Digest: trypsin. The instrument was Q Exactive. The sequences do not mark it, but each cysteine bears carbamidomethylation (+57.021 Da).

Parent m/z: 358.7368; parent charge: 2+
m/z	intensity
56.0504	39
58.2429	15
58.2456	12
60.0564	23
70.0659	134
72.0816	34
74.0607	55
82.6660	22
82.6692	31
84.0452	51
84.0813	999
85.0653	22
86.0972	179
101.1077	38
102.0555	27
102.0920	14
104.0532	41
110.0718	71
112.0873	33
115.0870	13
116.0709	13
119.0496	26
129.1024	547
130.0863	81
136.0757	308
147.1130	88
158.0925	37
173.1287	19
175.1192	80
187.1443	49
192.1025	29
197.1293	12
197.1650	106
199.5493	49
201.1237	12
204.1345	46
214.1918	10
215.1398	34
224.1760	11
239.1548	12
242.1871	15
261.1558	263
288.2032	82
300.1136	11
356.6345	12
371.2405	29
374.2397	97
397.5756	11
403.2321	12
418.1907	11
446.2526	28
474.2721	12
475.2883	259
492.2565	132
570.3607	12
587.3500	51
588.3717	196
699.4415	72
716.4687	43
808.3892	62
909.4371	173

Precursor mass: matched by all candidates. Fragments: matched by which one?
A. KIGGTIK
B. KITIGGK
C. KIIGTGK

Choose B, KITIGGK. b and y ions with a match: 5 for A, 8 for B and 6 for C.

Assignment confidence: 0.99
Explained peaks:
74.06 imm. T
84.08 imm. K-NH3
86.10 imm. L/I
101.11 a1
129.10 y1-H2O
130.09 y1-NH3
147.11 y1
204.13 y2
214.19 a2
224.18 b2-H2O
242.19 b2
261.16 y3
374.24 y4
475.29 y5
570.36 b6
588.37 y6
716.47 precursor